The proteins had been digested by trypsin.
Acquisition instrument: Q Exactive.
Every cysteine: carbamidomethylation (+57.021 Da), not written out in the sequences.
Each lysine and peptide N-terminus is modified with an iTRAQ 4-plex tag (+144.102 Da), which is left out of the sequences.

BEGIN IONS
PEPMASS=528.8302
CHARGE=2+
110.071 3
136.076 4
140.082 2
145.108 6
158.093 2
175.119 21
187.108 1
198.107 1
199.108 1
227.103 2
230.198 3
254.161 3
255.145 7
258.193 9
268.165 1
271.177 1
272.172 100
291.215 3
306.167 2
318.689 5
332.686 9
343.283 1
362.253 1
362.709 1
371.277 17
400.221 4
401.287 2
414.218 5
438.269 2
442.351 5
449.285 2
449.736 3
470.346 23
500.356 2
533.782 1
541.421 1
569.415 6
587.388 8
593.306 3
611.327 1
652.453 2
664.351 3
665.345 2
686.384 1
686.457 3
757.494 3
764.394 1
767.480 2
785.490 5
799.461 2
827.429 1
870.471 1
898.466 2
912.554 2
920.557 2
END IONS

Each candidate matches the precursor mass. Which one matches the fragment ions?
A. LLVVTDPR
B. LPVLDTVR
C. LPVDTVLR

LLVVTDPR, choice A. The number of matched b and y ions is 9 for A, 3 for B and 3 for C.

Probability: 0.99
Assigned peaks:
intact tag	145.11
y1-NH3	158.09
y1	175.12
a1	230.20
y2-H2O	254.16
y2-NH3	255.15
b1	258.19
y2	272.17
a2	343.28
b2	371.28
a3	442.35
b3	470.35
a4	541.42
b4	569.42
b5-H2O	652.45
y6	686.38
a6	757.49
b6-H2O	767.48
b6	785.49
y7	799.46